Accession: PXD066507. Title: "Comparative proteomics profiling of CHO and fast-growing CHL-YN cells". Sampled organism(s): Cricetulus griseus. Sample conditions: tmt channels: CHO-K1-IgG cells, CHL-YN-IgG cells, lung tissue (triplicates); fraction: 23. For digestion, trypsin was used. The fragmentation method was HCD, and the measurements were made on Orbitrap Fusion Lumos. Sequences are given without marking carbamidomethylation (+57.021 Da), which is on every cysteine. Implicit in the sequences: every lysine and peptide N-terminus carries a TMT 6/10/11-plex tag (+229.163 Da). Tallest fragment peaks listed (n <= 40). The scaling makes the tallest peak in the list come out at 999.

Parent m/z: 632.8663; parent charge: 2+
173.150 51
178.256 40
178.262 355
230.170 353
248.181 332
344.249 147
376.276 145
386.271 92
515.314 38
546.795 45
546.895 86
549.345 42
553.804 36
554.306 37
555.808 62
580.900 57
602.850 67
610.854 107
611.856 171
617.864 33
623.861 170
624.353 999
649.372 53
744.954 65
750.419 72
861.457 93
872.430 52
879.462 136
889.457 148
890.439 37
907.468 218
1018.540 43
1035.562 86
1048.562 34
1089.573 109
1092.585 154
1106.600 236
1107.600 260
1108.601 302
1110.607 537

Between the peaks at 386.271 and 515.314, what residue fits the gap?
The gap equals 129.043 and corresponds to glutamate (E), which has a residue mass of 129.043.

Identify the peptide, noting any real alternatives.
1) RETSGEK, probability 0.95

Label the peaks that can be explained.
tag ion	230.170
y1+	376.276
b1+	386.271
b2+	515.314
p-H2O++	623.861
p-NH3++	624.353
y4+	649.372
y5+	750.419
y6-H2O+	861.457
b6-NH3+	872.430
y6+	879.462
b6+	889.457

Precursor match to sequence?
The calculated m/z comes out at 632.8667, for an error of -0.6 ppm.

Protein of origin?
Structural maintenance of chromosomes protein (Smc3, A0A9J7FPC2), residues 246 to 252 (other genes whose proteins hold it: 1).

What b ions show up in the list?
b1, b2 and b6.